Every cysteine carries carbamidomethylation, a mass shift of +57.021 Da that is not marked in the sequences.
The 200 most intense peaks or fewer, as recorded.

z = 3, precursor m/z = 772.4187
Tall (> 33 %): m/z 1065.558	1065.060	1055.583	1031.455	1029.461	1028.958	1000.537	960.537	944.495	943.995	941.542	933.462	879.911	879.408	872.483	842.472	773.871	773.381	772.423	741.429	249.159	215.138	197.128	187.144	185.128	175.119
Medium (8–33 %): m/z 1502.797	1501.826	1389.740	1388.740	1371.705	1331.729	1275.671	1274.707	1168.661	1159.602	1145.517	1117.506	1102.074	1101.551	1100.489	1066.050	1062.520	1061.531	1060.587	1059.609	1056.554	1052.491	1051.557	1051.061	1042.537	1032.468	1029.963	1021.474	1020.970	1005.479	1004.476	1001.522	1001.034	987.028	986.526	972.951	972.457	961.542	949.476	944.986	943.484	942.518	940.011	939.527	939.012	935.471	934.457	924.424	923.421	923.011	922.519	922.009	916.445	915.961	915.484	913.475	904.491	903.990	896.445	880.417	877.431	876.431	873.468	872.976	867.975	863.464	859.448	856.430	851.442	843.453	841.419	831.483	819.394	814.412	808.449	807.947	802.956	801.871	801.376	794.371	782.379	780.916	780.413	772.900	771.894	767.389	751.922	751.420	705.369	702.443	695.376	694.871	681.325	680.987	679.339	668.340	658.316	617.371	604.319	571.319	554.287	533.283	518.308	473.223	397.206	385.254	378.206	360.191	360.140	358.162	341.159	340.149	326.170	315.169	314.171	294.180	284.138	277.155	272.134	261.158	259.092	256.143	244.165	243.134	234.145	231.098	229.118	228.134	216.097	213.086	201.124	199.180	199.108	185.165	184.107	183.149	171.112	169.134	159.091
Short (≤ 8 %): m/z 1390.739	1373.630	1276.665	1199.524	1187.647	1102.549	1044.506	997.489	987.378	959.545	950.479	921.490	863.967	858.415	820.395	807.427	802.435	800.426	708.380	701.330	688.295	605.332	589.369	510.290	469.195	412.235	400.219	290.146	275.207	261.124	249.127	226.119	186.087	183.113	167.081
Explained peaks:
mz,ion
275.207,y2 +KK
589.369,y5 +SNL
702.443,y6 +L
831.483,y7 +E
960.537,y8 +E
1059.609,y9 +V
1187.647,y10 +Q
1274.707,y11 +S
1388.740,y12 +N
694.871,y12^2+
1501.826,y13 +L
751.420,y13^2+
807.947,y14^2+ +L
872.483,y15^2+ +E
922.009,y16^2+ +V
986.526,y17^2+ +E
1051.061,y18^2+ +E
215.138,b2 +LT
473.223,b4 +EE
701.330,b6 +VE
814.412,b7 +L
942.518,y8-H2O
1371.705,y12-NH3
863.464,y15-H2O^2+
1042.537,y18-NH3^2+
197.128,b2-H2O
326.170,b3-H2O
554.287,b5-H2O
187.144,a2
315.169,int(LNS)
340.149,int(EEV-H2O)
358.162,int(EEV)
360.140,int(TEE)
695.376,y12^2+ 13C
751.922,y13^2+ 13C
808.449,y14^2+ 13C
863.967,y15-H2O^2+ 13C
961.542,y8 13C
987.028,y17^2+ 13C
1051.557,y18^2+ 13C
1389.740,y12 13C
1390.739,y12 13C2
Best match: LTEEVELLNSQVEELSNLKK, 99%
Formula: C100H171N25O37
Theoretical neutral mass: 2314.2268 Da
Precursor mass error: +3.2 ppm
Share of listed intensity explained: 22%
Cleavages seen: 15 of 19
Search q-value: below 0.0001
Stretches of unproven order: L1-T2, S16-L18

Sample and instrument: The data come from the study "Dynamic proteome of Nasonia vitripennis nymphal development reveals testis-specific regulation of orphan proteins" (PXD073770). The sample under study is from Nasonia vitripennis. The protease used was trypsin. Acquired on Q Exactive HF.